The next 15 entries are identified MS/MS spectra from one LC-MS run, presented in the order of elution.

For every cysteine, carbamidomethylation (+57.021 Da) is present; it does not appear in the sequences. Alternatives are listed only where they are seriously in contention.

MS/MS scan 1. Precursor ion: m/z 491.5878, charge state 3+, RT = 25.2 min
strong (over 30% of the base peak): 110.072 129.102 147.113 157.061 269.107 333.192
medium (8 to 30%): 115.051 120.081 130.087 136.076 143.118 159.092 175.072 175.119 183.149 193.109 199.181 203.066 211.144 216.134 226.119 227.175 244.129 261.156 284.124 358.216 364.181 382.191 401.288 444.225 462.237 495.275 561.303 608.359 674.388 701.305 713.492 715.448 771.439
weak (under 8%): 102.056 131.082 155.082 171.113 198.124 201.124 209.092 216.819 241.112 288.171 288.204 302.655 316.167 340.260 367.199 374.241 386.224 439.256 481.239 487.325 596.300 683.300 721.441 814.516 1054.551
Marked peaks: 102.056 [imm. E]; 129.102 [y1-18]; 130.087 [y1-17]; 147.113 [y1]; 159.092 [imm. W]; 175.072 [a2]; 203.066 [b2]; 284.124 [internal PGE]; 316.167 [y2-17]; 333.192 [y2]; 386.224 [y6(2+)]; 439.256 [internal EPIV]; 444.225 [y3-18]; 462.237 [y3]; 561.303 [y4]; 674.388 [y5]; 683.300 [b7-18]; 701.305 [b7]; 771.439 [y6]; 1054.551 [y9]
What it could be:
1. SDSKPGEPIVEWK via the M+1 peak 99%
Cleavages seen: 8 of 12

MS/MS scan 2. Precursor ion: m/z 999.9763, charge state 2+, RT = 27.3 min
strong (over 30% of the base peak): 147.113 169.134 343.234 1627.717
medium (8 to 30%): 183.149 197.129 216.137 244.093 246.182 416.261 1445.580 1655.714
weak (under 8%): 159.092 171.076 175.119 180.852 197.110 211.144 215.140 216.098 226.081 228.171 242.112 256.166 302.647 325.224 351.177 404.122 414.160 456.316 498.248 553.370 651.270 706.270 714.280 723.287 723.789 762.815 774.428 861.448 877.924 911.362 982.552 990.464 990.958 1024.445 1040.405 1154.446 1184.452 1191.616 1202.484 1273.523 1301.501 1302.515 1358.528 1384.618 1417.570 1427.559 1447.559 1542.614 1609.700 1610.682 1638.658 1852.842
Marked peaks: 147.113 [y1]; 169.134 [internal PV-28]; 183.149 [internal PI-28]; 197.129 [internal PV]; 211.144 [internal PI]; 216.098 [a2]; 226.081 [b2-18]; 228.171 [y2-18]; 242.112 [internal GSP]; 244.093 [b2]; 246.182 [y2]; 325.224 [y3-18]; 343.234 [y3]; 404.122 [b3]; 456.316 [y4]; 553.370 [y5]; 651.270 [b10(2+)]; 714.280 [b12-18(2+)]; 723.287 [b12(2+)]; 723.789 [b12(2+) M+1]; 762.815 [b13-18(2+)]; 877.924 [y15(2+)]; 911.362 [b7]; 990.464 [p-18(2+)]; 990.958 [p-17(2+)]; 1040.405 [b8]; 1154.446 [b9]; 1273.523 [a10]; 1301.501 [b10]; 1302.515 [b10 M+1]; 1358.528 [b11]; 1417.570 [a12]; 1427.559 [b12-18]; 1445.580 [b12]; 1542.614 [b13]; 1627.717 [a14]; 1638.658 [b14-17]; 1655.714 [b14]
What it could be:
1. NECTSYRENFGSPIPVK via the M+1 peak 99%
Cleavages seen: 12 of 16; From protein: Proteasome subunit alpha type (EmuJ_000196100, A0A087W0U1); Protein's organism: Echinococcus multilocularis

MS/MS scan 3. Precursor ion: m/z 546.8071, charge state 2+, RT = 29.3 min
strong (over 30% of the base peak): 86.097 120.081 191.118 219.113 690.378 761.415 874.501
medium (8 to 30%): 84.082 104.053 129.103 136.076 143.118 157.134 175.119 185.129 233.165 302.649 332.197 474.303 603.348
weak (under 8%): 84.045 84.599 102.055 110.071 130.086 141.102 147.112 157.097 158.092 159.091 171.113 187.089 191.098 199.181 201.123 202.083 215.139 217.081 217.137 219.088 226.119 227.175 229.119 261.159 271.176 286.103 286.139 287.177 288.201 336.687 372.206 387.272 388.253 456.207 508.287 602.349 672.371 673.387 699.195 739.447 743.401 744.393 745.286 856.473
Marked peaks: 84.045 [imm. E-18]; 86.097 [imm. L/I]; 102.055 [imm. E]; 120.081 [imm. F]; 157.134 [internal LA-28]; 158.092 [y1-17]; 175.119 [y1]; 185.129 [internal LA]; 191.118 [a2]; 217.081 [internal SE]; 219.113 [b2]; 233.165 [internal FL-28]; 261.159 [internal FL]; 271.176 [y2-17]; 288.201 [y2]; 332.197 [b3]; 336.687 [y6-18(2+)]; 372.206 [y7-18(2+)]; 387.272 [y3]; 474.303 [y4]; 603.348 [y5]; 672.371 [y6-18]; 690.378 [y6]; 743.401 [y7-18]; 744.393 [y7-17]; 761.415 [y7]; 874.501 [y8]
What it could be:
1. AFLASESVIR 99%
Cleavages seen: 8 of 9; From protein: Ribosomal protein (EmuJ_000776500, A0A068Y6N5); Protein's organism: Echinococcus multilocularis

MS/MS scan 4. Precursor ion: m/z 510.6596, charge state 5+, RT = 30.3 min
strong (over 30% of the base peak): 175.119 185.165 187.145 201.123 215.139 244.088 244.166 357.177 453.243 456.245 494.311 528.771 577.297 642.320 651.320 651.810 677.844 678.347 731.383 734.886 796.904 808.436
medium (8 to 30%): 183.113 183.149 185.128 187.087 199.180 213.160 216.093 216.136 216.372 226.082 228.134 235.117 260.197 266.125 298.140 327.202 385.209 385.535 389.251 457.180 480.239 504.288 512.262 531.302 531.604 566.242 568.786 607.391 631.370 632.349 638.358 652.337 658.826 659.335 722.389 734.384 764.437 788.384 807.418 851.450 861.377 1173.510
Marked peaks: 175.119 [y1]; 187.145 [a2]; 215.139 [b2]; 298.140 [internal PAE]; 531.302 [y8(2+)]; 531.604 [y13(3+)]; 631.370 [y5]; 638.358 [y10(2+)]; 731.383 [y12(2+)]; 788.384 [y13-17(2+)]; 796.904 [y13(2+)]
What it could be:
1. ITPAEENTVMGEVDRHHTELLR via the M+2 peak 90%
Cleavages seen: 7 of 21; From protein: Large ribosomal subunit protein bL19m (EmuJ_000432000, A0A068XXE9); Protein's organism: Echinococcus multilocularis

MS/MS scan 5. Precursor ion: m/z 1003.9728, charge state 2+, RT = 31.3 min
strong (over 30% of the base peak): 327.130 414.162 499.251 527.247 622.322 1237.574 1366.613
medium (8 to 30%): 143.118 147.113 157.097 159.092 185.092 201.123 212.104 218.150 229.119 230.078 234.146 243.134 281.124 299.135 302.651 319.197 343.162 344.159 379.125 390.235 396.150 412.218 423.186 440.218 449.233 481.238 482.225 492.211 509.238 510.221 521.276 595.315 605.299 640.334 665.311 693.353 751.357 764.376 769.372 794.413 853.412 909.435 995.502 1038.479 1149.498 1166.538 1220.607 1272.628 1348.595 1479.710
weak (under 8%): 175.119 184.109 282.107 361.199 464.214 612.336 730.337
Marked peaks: 147.113 [y1]; 157.097 [a2]; 184.109 [internal PN-28]; 185.092 [b2]; 201.123 [y2-17]; 212.104 [internal PN]; 218.150 [y2]; 229.119 [internal DL]; 230.078 [internal ND]; 243.134 [internal LE]; 281.124 [b3-18]; 282.107 [b3-17]; 299.135 [b3]; 319.197 [y3]; 327.130 [internal PND]; 343.162 [internal NDL]; 390.235 [y4]; 396.150 [b4-18]; 414.162 [b4]; 440.218 [internal PNDL]; 499.251 [a5]; 509.238 [b5-18]; 510.221 [b5-17]; 521.276 [y5]; 527.247 [b5]; 605.299 [y6-17]; 612.336 [a6]; 622.322 [y6]; 640.334 [b6]; 693.353 [y7]; 751.357 [b7-18]; 769.372 [b7]; 794.413 [y8]; 909.435 [y9]; 1038.479 [y10]; 1166.538 [y11]; 1237.574 [y12]; 1348.595 [y13-18]; 1366.613 [y13]; 1479.710 [y14]
What it could be:
1. SPNDLLEAQEDTATMATAK via the M+1 peak 99%
Cleavages seen: 17 of 18; From protein: Expressed conserved protein (EmuJ_000085500, A0A087VXT6); Protein's organism: Echinococcus multilocularis

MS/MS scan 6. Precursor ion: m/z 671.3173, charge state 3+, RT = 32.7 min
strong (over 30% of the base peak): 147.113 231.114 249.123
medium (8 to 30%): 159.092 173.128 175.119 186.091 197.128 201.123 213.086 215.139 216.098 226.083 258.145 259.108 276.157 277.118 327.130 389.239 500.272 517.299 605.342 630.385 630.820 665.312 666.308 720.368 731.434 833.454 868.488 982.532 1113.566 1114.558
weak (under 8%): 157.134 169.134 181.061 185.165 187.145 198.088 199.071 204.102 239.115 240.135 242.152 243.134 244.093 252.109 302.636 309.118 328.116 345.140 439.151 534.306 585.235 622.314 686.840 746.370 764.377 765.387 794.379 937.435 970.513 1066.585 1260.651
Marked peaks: 147.113 [y1]; 249.123 [a2]; 258.145 [y2-18]; 259.108 [b2-18]; 276.157 [y2]; 277.118 [b2]; 327.130 [internal ENT-18]; 345.140 [internal ENT]; 389.239 [y3]; 500.272 [y4-17]; 517.299 [y4]; 622.314 [y10-17(2+)]; 630.385 [y5]; 630.820 [y10(2+)]; 686.840 [y11-17(2+)]; 731.434 [y6]; 794.379 [y13-17(2+)]; 868.488 [y7]; 982.532 [y8]; 1113.566 [y9]; 1260.651 [y10]
What it could be:
1. EFENTEFMNHTIQLEK via the M+2 peak 99%
Cleavages seen: 11 of 15; From protein: Nucleolar protein 58 (EmuJ_000897200, A0A068YGH8); Protein's organism: Echinococcus multilocularis

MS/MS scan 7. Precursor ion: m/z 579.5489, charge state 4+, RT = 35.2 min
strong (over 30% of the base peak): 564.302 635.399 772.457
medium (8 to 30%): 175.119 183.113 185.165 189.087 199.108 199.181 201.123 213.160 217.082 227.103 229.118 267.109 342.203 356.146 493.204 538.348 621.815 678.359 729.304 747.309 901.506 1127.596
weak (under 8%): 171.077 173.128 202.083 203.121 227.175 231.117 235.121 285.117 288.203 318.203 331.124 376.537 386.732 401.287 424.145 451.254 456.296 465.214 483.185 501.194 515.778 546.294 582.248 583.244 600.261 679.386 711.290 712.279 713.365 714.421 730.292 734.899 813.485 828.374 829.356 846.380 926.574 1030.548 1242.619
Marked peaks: 173.128 [internal TV-28]; 175.119 [y1]; 183.113 [internal TV-18]; 185.165 [internal VL-28]; 189.087 [a2]; 199.108 [internal PE-28]; 199.181 [internal LL-28]; 201.123 [internal TV]; 202.083 [internal NS]; 213.160 [internal VL]; 217.082 [b2]; 227.103 [internal PE]; 227.175 [internal LL]; 229.118 [internal VE]; 235.121 [internal HP]; 267.109 [internal EH]; 288.203 [y2]; 318.203 [y5(2+)]; 331.124 [b3]; 342.203 [internal EVL]; 356.146 [internal PEE]; 376.537 [y9(3+)]; 386.732 [y6(2+)]; 401.287 [y3]; 451.254 [y7(2+)]; 493.204 [internal PEEH]; 501.194 [b5-18]; 515.778 [y8(2+)]; 538.348 [y4]; 564.302 [y9(2+)]; 600.261 [b6-18]; 621.815 [y10(2+)]; 635.399 [y5]; 678.359 [y11(2+)]; 729.304 [b7-18]; 730.292 [b7-17]; 734.899 [y12(2+)]; 747.309 [b7]; 772.457 [y6]; 828.374 [b8-18]; 829.356 [b8-17]; 846.380 [b8]; 901.506 [y7]; 1030.548 [y8]; 1127.596 [y9]; 1242.619 [y10]
What it could be:
1. SENSTVEVLLDPEEHPHLLR via the M+1 peak 99%
Cleavages seen: 15 of 19; From protein: TraB domain containing protein (EmuJ_000834700, A0A068YEH0); Protein's organism: Echinococcus multilocularis

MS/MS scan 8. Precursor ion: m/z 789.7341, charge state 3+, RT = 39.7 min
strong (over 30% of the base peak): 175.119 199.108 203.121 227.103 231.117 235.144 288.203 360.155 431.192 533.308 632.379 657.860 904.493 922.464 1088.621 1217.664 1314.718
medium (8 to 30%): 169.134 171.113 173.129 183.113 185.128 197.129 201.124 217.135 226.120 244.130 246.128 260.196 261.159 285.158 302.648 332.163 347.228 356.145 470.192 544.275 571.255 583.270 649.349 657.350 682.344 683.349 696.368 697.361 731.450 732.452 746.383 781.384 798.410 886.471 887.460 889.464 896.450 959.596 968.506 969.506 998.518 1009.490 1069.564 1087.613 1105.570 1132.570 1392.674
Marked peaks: 203.121 [a2]; 231.117 [b2]; 244.130 [y2-17]; 261.159 [y2]; 332.163 [b3]; 746.383 [y14(2+)]; 781.384 [y7-17]; 798.410 [y7]; 968.506 [y9]; 969.506 [y18(2+)]; 1009.490 [y19-17(2+)]; 1105.570 [y10]; 1392.674 [y13]
What it could be:
1. VMTPFDALVTADHGIHLSEANK via the M+1 peak 90%
Cleavages seen: 9 of 21; From protein: Inosine-5'-monophosphate dehydrogenase (EmuJ_000120200, A0A087VYN7); Protein's organism: Echinococcus multilocularis

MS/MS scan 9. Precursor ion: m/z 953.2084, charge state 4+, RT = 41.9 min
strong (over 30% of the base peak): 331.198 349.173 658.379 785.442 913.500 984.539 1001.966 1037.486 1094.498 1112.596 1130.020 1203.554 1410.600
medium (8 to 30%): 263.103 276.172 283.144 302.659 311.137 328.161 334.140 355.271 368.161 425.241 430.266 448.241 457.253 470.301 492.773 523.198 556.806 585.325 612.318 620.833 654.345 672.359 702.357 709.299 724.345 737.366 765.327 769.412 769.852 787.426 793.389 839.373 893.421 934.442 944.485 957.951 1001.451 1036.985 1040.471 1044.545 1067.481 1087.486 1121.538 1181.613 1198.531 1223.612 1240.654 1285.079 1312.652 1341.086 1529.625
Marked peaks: 328.161 [internal QAQ]; 334.140 [internal FAD]; 349.173 [y3]; 355.271 [b3]; 425.241 [internal PLVD]; 448.241 [y4]; 457.253 [b8(2+)]; 470.301 [b4]; 492.773 [b9(2+)]; 556.806 [b10(2+)]; 585.325 [b5]; 612.318 [b11-17(2+)]; 620.833 [b11(2+)]; 654.345 [b6-18]; 658.379 [y6]; 672.359 [b6]; 702.357 [b12(2+)]; 769.412 [y7-18]; 785.442 [b7]; 787.426 [y7]; 793.389 [y13(2+)]; 893.421 [y15(2+)]; 913.500 [b8]; 957.951 [y16(2+)]; 984.539 [b9]; 1036.985 [y18(2+)]; 1037.486 [y18(2+) M+1]; 1094.498 [y19(2+)]; 1112.596 [b10]; 1130.020 [y20(2+)]; 1181.613 [y10]; 1203.554 [y21(2+)]; 1240.654 [b11]; 1285.079 [y22(2+)]; 1312.652 [y11]
What it could be:
1. KLLDDSLQAQQYFADASEAESWMHEKEPLVDSK via the M+1 peak 99%
Cleavages seen: 22 of 32; From protein: Spectrin alpha actinin (EmuJ_000151600, A0A087VZH0); Protein's organism: Echinococcus multilocularis

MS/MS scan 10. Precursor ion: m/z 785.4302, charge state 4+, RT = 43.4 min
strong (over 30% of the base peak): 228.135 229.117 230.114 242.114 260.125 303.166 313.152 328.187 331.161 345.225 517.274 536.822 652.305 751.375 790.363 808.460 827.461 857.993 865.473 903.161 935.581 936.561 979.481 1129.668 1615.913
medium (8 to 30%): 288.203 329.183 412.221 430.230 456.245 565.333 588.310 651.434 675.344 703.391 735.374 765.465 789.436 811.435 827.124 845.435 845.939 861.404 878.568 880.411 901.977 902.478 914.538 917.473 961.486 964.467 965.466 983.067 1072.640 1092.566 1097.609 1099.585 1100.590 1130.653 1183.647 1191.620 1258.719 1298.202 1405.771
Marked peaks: 228.135 [internal LN]; 229.117 [internal LD]; 230.114 [internal TGA]; 242.114 [b3-18]; 260.125 [b3]; 288.203 [y2]; 303.166 [a4]; 313.152 [b4-18]; 328.187 [internal VLD]; 329.183 [internal TGAV]; 331.161 [b4]; 412.221 [b5-18]; 430.230 [b5]; 536.822 [y9(2+)]; 565.333 [y10(2+)]; 651.434 [y5]; 703.391 [y12(2+)]; 765.465 [y6]; 789.436 [y22(3+)]; 808.460 [y14(2+)]; 827.124 [y23(3+)]; 827.461 [y23(3+) M+1]; 857.993 [y15(2+)]; 865.473 [y24(3+)]; 878.568 [y7]; 903.161 [y25(3+)]; 914.538 [y16(2+)]; 935.581 [y8]; 983.067 [y17(2+)]; 1072.640 [y9]; 1092.566 [b22-18(2+)]; 1097.609 [y20(2+)]; 1129.668 [y10]; 1183.647 [y22(2+)]; 1258.719 [y11]; 1405.771 [y12]; 1615.913 [y14]
What it could be:
1. TTGAVLDIGDGATHIVPIFEGHGLNHLILR via the M+2 peak 99%
Cleavages seen: 20 of 29; From protein: Actin (EmuJ_000916000, A0A068YDZ6); Protein's organism: Echinococcus multilocularis

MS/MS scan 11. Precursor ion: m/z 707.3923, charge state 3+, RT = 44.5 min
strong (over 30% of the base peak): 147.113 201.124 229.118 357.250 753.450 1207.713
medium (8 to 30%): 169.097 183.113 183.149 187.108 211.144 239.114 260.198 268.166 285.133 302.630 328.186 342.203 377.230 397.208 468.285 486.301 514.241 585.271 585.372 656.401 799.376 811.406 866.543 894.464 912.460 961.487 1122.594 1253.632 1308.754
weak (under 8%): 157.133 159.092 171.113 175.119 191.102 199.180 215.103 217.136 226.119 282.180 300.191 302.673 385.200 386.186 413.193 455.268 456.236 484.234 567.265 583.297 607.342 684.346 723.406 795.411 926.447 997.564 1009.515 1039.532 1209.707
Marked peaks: 147.113 [y1]; 169.097 [internal PA]; 171.113 [internal VA]; 183.149 [internal PL-28]; 187.108 [internal DV-28]; 201.124 [a2]; 211.144 [internal PL]; 215.103 [internal DV]; 229.118 [b2]; 239.114 [internal HT]; 260.198 [y2]; 268.166 [internal PAV]; 282.180 [internal LPA]; 285.133 [internal FH]; 300.191 [a3]; 328.186 [b3]; 357.250 [y3]; 377.230 [y7(2+)]; 397.208 [b8-18(2+)]; 413.193 [internal GAFH]; 455.268 [internal PLML]; 456.236 [b5]; 468.285 [y4-18]; 486.301 [y4]; 585.372 [y5]; 607.342 [internal PAVEPL]; 656.401 [y6]; 723.406 [y13(2+)]; 753.450 [y7]; 811.406 [b8]; 866.543 [y8]; 894.464 [b9-18]; 912.460 [b9]; 997.564 [y9]; 1009.515 [b10]; 1122.594 [b11]; 1207.713 [y11]; 1253.632 [b12]; 1308.754 [y12]
What it could be:
1. LDVAGAFHTPLMLPAVEPLK via the M+1 peak 99%
Cleavages seen: 16 of 19; From protein: Malonyl coenzyme A acyl carrier protein transacylase (EmuJ_000839400, A0A068Y7M9); Protein's organism: Echinococcus multilocularis

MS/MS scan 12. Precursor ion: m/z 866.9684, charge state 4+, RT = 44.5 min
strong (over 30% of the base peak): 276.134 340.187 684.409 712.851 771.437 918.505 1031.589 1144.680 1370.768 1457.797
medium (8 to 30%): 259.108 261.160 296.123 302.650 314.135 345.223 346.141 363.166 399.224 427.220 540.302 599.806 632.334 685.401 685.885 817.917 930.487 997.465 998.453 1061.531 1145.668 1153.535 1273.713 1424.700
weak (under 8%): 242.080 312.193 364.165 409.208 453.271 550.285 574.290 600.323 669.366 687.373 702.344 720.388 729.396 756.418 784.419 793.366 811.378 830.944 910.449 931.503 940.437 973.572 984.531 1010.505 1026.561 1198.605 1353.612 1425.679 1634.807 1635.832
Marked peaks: 261.160 [b2]; 345.223 [y3]; 599.806 [y11(2+)]; 632.334 [y6]; 712.851 [y13(2+)]; 784.419 [y8-18]; 817.917 [y15(2+)]; 930.487 [y9]; 973.572 [b9]; 1061.531 [y10]; 1198.605 [y11]; 1424.700 [y13]; 1634.807 [y15]
What it could be:
1. LFATSLAIRPSSGMLLAVPIPEHMQAVGETVAR via the M+2 peak 90%
Cleavages seen: 9 of 32; From protein: Pseudouridine metabolizing bifunctional protein (EmuJ_001035600, A0A068YDK4); Protein's organism: Echinococcus multilocularis

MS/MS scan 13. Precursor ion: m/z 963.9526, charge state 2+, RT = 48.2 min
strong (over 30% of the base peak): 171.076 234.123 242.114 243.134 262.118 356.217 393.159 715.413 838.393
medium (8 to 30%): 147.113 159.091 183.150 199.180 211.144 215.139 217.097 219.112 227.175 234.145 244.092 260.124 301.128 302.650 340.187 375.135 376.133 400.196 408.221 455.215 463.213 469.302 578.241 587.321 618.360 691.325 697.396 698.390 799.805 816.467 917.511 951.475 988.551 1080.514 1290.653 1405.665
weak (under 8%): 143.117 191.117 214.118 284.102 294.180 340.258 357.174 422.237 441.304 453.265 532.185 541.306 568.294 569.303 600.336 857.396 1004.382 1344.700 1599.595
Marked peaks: 147.113 [y1]; 234.123 [a2]; 234.145 [y2]; 262.118 [b2]; 340.187 [internal PLE]; 356.217 [internal LEI]; 375.135 [internal MQD]; 376.133 [b3-17]; 393.159 [b3]; 455.215 [internal DPLE]; 463.213 [y4]; 578.241 [y5]; 600.336 [internal PLEIF]; 691.325 [y6]; 838.393 [y7]; 951.475 [y8]; 1080.514 [y9]; 1290.653 [y11]
What it could be:
1. NFMQDPLEIFIDNDSK via the M+1 peak 99%
Cleavages seen: 11 of 15; From protein: RNA helicase (EmuJ_000546900, A0A068Y0Y7); Protein's organism: Echinococcus multilocularis

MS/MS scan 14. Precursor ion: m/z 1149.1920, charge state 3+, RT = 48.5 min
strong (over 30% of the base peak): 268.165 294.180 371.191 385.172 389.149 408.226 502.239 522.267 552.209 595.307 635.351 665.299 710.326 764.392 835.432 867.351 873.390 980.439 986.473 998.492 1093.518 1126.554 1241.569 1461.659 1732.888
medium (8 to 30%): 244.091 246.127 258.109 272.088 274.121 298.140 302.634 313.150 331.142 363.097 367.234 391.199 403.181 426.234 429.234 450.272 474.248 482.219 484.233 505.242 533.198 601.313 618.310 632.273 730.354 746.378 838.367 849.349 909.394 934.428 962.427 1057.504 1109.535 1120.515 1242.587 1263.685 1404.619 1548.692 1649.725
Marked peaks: 244.091 [internal DQ]; 246.127 [internal CL-28]; 258.109 [internal AAD]; 274.121 [internal CL]; 294.180 [y2]; 331.142 [internal CLG]; 363.097 [internal SDC]; 371.191 [b4]; 389.149 [internal DCL]; 391.199 [y3-17]; 408.226 [y3]; 429.234 [internal SDLL]; 502.239 [b5]; 505.242 [y4-17]; 522.267 [y4]; 635.351 [y5]; 665.299 [b6]; 746.378 [y6-18]; 764.392 [y6]; 835.432 [y7]; 849.349 [b8-18]; 867.351 [b8]; 962.427 [b9-18]; 980.439 [b9]; 986.473 [y18-18(2+)]; 998.492 [y8]; 1093.518 [b10]; 1109.535 [y9-17]; 1126.554 [y9]; 1241.569 [y10]; 1404.619 [y11]; 1461.659 [y12]; 1548.692 [y13]; 1649.725 [y14]
What it could be:
1. IAADMYSDLLSDCLGVATSGYDQYAELNNFK via the M+1 peak 99%
Cleavages seen: 19 of 30; From protein: peptidylprolyl isomerase (EmuJ_001186200, A0A068XYL6); Protein's organism: Echinococcus multilocularis

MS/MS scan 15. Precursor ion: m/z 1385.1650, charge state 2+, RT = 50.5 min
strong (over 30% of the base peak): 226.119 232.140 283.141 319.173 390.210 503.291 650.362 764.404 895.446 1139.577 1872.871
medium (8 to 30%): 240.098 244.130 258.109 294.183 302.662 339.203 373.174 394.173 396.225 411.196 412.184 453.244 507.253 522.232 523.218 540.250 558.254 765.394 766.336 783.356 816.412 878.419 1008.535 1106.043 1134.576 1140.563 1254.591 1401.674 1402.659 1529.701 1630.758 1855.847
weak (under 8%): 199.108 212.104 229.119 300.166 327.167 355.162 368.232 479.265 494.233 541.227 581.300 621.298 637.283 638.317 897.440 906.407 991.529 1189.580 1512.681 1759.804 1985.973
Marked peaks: 226.119 [b3-18]; 229.119 [internal VE]; 232.140 [y2]; 240.098 [internal EQ-18]; 244.130 [b3]; 258.109 [internal EQ]; 283.141 [internal QGP]; 319.173 [y3]; 339.203 [internal PQI]; 355.162 [b4-18]; 373.174 [b4]; 390.210 [y4]; 396.225 [internal GPQI]; 411.196 [internal QGPQ]; 412.184 [internal EQGP]; 453.244 [internal PQIN]; 503.291 [y5]; 540.250 [b6-18]; 541.227 [b6-17]; 558.254 [b6]; 637.283 [b7-18]; 650.362 [y6]; 764.404 [y7]; 766.336 [b8-17]; 783.356 [b8]; 878.419 [y8-17]; 895.446 [y8]; 1008.535 [y9]; 1106.043 [y19(2+)]; 1139.577 [y10]; 1189.580 [y21-18(2+)]; 1254.591 [y11]; 1401.674 [y12]; 1512.681 [y13-17]; 1529.701 [y13]; 1630.758 [y14]; 1855.847 [b17-18]; 1872.871 [y16]; 1985.973 [y17]
What it could be:
1. SGVEQGPQINQTQFDMIMNFIASGR via the M+1 peak 98%
Cleavages seen: 18 of 24; From protein: Aldehyde dehydrogenase mitochondrial (EmuJ_000389100, A0A068Y3K4); Protein's organism: Echinococcus multilocularis

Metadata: The sample originates from Echinococcus multilocularis. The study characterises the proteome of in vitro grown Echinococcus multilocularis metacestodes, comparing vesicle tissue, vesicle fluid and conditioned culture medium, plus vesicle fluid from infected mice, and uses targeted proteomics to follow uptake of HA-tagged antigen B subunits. Proteins were digested with trypsin. Spectra were acquired by HCD fragmentation.